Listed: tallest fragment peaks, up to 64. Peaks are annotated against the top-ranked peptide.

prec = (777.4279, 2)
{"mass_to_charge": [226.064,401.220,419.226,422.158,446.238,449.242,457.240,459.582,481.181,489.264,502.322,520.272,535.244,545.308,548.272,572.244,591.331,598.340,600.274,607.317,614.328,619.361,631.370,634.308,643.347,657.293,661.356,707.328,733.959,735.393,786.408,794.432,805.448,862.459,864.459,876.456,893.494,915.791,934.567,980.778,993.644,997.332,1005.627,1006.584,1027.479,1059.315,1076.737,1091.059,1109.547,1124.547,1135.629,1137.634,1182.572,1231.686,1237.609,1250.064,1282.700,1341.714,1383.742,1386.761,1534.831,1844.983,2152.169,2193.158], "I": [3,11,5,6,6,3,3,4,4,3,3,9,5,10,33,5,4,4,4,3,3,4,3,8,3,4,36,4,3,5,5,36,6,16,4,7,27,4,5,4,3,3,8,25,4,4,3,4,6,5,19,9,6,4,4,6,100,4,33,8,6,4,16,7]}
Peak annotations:
| m/z | ion |
|---|---|
| 502.32 | y4 |
| 631.37 | y5 +E |
| 794.43 | y6 +Y |
| 893.49 | y7 +V |
| 1006.58 | y8 +L |
| 1135.63 | y9 +E |
| 1282.70 | y10 +F |
| 1383.74 | y11 +T |
| 419.23 | b3 +(cam)-ITF |
| 548.27 | b4 +E |
| 661.36 | b5 +L |
| 614.33 | y5-NH3 |
| 876.46 | y7-NH3 |
| 401.22 | b3-H2O |
| 643.35 | b5-H2O |
| 422.16 | int YEE |
| 535.24 | int YEEL |
First choice: (cam)-ITFELVYEELLK (high)
Mods: carbamidomethylation on the N-terminus; Elemental formula: C74H116N14O22; Theoretical neutral mass: 1552.8389 Da; Intensity explained: 59%; Cleavages seen: 8 of 11; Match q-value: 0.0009; Taxon: Homo sapiens; Measured neutral mass: 1552.841 Da

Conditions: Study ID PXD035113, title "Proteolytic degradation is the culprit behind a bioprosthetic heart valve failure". Organism: Homo sapiens. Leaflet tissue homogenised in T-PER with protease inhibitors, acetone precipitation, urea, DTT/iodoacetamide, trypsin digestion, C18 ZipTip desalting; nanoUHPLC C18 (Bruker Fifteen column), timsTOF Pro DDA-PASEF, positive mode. Proteins were subjected to digestion with trypsin.